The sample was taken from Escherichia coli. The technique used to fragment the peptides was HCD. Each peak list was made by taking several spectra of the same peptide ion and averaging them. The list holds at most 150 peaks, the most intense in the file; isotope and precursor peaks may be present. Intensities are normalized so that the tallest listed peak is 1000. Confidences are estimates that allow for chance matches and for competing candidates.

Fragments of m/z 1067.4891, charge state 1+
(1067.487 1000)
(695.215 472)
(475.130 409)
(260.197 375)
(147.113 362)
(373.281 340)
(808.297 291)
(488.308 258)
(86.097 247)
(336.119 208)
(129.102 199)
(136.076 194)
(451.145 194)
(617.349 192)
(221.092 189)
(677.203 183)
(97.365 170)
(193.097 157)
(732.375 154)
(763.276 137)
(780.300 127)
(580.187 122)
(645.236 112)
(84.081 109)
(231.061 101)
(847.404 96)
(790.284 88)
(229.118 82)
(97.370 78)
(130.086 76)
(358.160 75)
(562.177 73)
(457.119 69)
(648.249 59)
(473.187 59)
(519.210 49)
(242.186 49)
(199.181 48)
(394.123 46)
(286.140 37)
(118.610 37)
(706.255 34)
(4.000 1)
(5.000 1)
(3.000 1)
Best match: GYDDEDILK (99%)
Molecular formula: C46H70N10O19; Theoretical neutral mass: 1066.4819 Da; Bond coverage: 7 of 8; Species: Escherichia coli
Peaks accounted for: 84.08 [immonium K-NH3] | 86.10 [immonium L/I] | 129.10 [y1-H2O] | 136.08 [immonium Y] | 147.11 [y1] | 193.10 [a2] | 221.09 [b2] | 229.12 [int DI] | 231.06 [int DD] | 242.19 [y2-H2O] | 260.20 [y2] | 336.12 [b3] | 358.16 [int EDI] | 373.28 [y3] | 394.12 [int YDD] | 451.15 [b4] | 473.19 [int DEDI] | 475.13 [int DDED] | 488.31 [y4] | 562.18 [b5-H2O] | 580.19 [b5] | 617.35 [y5] | 677.20 [b6-H2O] | 695.22 [b6] | 732.38 [y6] | 780.30 [a7] | 790.28 [b7-H2O] | 808.30 [b7] | 847.40 [y7] | 1067.49 [precursor]